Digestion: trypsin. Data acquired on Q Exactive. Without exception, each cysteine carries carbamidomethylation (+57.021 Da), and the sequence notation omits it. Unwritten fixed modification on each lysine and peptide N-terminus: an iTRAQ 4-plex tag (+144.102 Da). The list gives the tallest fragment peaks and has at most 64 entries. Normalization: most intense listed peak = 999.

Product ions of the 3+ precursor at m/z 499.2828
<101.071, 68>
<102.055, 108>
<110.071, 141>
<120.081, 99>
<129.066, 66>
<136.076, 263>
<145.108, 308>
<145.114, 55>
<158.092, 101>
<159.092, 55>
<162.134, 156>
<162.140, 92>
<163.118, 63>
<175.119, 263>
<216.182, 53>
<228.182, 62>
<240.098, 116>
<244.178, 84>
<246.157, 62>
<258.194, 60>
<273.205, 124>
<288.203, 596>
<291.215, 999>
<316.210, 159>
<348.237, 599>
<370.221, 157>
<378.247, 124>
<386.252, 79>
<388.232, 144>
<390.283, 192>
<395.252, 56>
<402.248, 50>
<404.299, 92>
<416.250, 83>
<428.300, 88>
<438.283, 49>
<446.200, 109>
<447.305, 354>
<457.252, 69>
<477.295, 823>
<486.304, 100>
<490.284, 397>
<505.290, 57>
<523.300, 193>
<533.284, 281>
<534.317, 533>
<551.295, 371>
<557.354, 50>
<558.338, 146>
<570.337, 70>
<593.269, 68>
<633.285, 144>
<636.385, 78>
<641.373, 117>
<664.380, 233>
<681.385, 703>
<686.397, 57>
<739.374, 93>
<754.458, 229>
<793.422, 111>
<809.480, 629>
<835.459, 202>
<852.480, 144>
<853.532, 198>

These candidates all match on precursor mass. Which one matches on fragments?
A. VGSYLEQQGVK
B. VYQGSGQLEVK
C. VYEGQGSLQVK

It's A: VGSYLEQQGVK.

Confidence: secure
Annotated peaks: Imm-Q 101.07; Imm-E 102.06; Imm-Y 136.08; cleaved tag 145.11; a1 216.18; b1 244.18; a2 273.21; y1 291.22; b3-H2O 370.22; b3 388.23; y2 390.28; y3 447.31; a4 523.30; b4-H2O 533.28; b4 551.30; y4-H2O 557.35; y4-NH3 558.34; a5 636.39; b5 664.38; y5-NH3 686.40; b6 793.42